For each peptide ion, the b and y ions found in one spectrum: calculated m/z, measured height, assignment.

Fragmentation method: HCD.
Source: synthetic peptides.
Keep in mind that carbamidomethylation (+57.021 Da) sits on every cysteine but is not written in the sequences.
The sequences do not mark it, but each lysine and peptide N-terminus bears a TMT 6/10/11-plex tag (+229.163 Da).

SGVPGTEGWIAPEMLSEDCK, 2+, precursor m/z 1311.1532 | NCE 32
473.29 / 1000 b3
536.31 / 489 y2
1337.63 / 333 y9
374.22 / 244 b2
1213.64 / 222 b10
1284.68 / 222 b11
857.46 / 200 b7
1408.66 / 200 y10
1100.56 / 178 b9
867.41 / 156 y5
376.28 / 133 y1
651.33 / 111 y3
914.48 / 111 b8
980.49 / 89 y6
1075.01 / 89 y17²⁺
1111.53 / 89 y7
317.20 / 67 b1
728.41 / 67 b6
780.38 / 67 y4
627.37 / 44 b5
1521.75 / 44 y11
1240.58 / 22 y8

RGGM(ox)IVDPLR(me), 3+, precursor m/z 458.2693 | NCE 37
399.27 / 1000 y3
189.13 / 440 y1
487.77 / 130 b7²⁺
514.30 / 110 y4
613.37 / 80 y5
324.18 / 40 b4²⁺
250.66 / 30 b3²⁺
302.22 / 30 y2
380.72 / 30 b5²⁺
193.64 / 20 b1²⁺
200.14 / 20 y3²⁺
536.29 / 20 b8²⁺
726.45 / 20 y6
430.25 / 10 b6²⁺
974.53 / 10 b7

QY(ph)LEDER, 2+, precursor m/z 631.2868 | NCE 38
175.12 / 1000 y1
304.16 / 860 y2
958.41 / 240 b5
358.23 / 110 b1
601.26 / 100 b2
843.39 / 70 b4
419.19 / 60 y3
714.34 / 60 b3
904.34 / 50 y6
548.23 / 10 y4
661.32 / 10 y5

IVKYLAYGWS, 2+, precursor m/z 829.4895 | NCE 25
776.97 / 1000 b9²⁺
655.42 / 730 b7²⁺
683.93 / 700 b8²⁺
573.89 / 510 b6²⁺
538.37 / 260 b5²⁺
343.25 / 120 b1
292.13 / 60 y2
442.32 / 60 b2
512.21 / 50 y4
1146.77 / 50 b6
1315.72 / 50 y9
799.58 / 40 b3
1075.73 / 40 b5
349.15 / 20 y3
583.25 / 20 y5
1309.83 / 20 b7
696.34 / 10 y6
859.40 / 10 y7

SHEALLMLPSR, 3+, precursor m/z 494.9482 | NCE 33
327.67 / 1000 b4²⁺
292.16 / 560 b3²⁺
603.33 / 480 y5
384.22 / 390 b5²⁺
359.20 / 300 y3
716.41 / 280 y6
472.29 / 230 y4
654.34 / 220 b4
454.26 / 200 b2
767.42 / 120 b5
440.76 / 100 b6²⁺
829.50 / 100 y7
227.63 / 90 b2²⁺
583.30 / 90 b3
175.12 / 60 y1
900.53 / 40 y8
317.20 / 30 b1
880.51 / 30 b6
180.11 / 20 y3²⁺
262.15 / 10 y2
1011.55 / 10 b7

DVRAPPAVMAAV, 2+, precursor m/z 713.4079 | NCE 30
619.35 / 1000 b10²⁺
654.87 / 820 b11²⁺
583.83 / 540 b9²⁺
518.31 / 260 b8²⁺
345.20 / 180 b1
189.12 / 110 y2
468.78 / 70 b7²⁺
1035.61 / 70 b8
1081.62 / 70 y11
671.40 / 60 b4
755.41 / 50 y8
260.16 / 40 y3
391.20 / 40 y4
600.37 / 40 b3
1166.66 / 40 b9
118.09 / 30 y1
936.55 / 30 b7
433.26 / 20 b6²⁺
1237.69 / 20 b10

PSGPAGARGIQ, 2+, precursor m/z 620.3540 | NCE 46
696.39 / 1000 b6
147.08 / 960 y1
471.28 / 800 b3
639.37 / 590 b5
414.26 / 430 b2
913.48 / 390 y10
826.45 / 380 y9
767.42 / 370 b7
769.43 / 300 y8
462.27 / 270 b8²⁺
547.32 / 200 b10²⁺
601.34 / 180 y6
568.33 / 120 b4
473.28 / 100 y4
490.78 / 90 b9²⁺
260.16 / 80 y2
672.38 / 70 y7
544.32 / 50 y5

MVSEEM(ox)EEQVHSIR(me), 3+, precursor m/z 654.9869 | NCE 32
526.31 / 1000 y4
805.40 / 770 b5
389.25 / 590 y3
676.35 / 560 b4
625.38 / 540 y5
753.44 / 460 y6
263.66 / 290 y4²⁺
882.48 / 290 y7
460.28 / 270 b2
189.13 / 260 y1
547.31 / 190 b3
1011.52 / 190 y8
952.43 / 180 b6
441.74 / 130 y7²⁺
1081.47 / 130 b7
313.19 / 110 y5²⁺
579.78 / 110 y9²⁺
302.22 / 100 y2
787.86 / 90 b11²⁺
1210.52 / 90 b8
361.21 / 80 b1
506.26 / 80 y8²⁺
1338.58 / 80 b9
377.22 / 70 y6²⁺
1437.64 / 50 b10

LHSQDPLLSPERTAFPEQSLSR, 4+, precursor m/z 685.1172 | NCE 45
405.72 / 1000 b5²⁺
343.25 / 890 b1
480.31 / 670 b2
810.43 / 510 b5
816.42 / 450 y7
240.66 / 390 b2²⁺
175.12 / 340 y1
567.35 / 290 b3
964.52 / 270 y17²⁺
590.33 / 230 y5
859.45 / 220 y15²⁺
1135.57 / 200 y10
284.18 / 190 b3²⁺
1034.53 / 190 y9
802.90 / 170 y14²⁺
963.49 / 160 y8
348.21 / 140 b4²⁺
646.34 / 120 y11²⁺
759.39 / 120 y13²⁺
695.40 / 110 b4
454.25 / 100 b6²⁺
462.27 / 100 y4
719.37 / 90 y6
262.15 / 80 y2
573.30 / 80 y15³⁺
915.99 / 80 y16²⁺
375.24 / 50 y3
907.48 / 40 b6
1020.57 / 30 b7
408.71 / 20 y7²⁺
592.33 / 20 b14³⁺
1129.57 / 20 y20²⁺
710.86 / 10 y12²⁺
788.41 / 10 b19³⁺

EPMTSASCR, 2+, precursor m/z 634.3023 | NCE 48
359.21 / 1000 b1
175.12 / 620 y1
909.39 / 490 y8
456.27 / 330 b2
587.31 / 230 b3
335.15 / 140 y2
688.35 / 140 b4
775.39 / 140 b5
681.30 / 130 y6
580.25 / 110 y5
493.22 / 100 y4
422.18 / 90 y3
812.34 / 90 y7
846.42 / 40 b6